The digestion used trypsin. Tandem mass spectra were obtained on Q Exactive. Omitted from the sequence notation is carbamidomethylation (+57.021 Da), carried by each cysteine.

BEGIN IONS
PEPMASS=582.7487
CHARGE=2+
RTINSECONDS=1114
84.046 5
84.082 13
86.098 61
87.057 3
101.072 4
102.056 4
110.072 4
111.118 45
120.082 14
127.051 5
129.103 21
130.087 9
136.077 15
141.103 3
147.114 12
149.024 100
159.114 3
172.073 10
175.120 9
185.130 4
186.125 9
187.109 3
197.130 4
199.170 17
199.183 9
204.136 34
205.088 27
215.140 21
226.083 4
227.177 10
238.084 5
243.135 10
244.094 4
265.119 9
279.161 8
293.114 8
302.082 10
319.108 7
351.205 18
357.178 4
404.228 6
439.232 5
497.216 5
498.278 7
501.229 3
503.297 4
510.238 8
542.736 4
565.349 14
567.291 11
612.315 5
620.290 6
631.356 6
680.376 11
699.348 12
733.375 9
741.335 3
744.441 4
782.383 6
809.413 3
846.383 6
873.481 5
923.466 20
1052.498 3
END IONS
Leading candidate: GNM(ox)M(ox)SNFFGK, 99%
Monoisotopic mass: 1163.4740 Da; Precursor error: +7.6 ppm; Intensity explained: 28%; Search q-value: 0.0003; Observed mass: 1163.483 Da; Order not shown by the fragments: G1-N2
What each peak is: 84.08: immonium K-NH3 | 87.06: immonium N | 120.08: immonium F | 129.10: y1-H2O | 130.09: y1-NH3 | 147.11: y1 | 172.07: b2 | 186.13: y2-H2O | 187.11: y2-NH3 | 204.14: y2 | 302.08: b3-NH3 | 319.11: b3 | 351.21: y3 | 497.22: y8++ | 498.28: y4 | 612.32: y5 | 699.35: y6 | 782.38: y7-CH4SO | 846.38: y7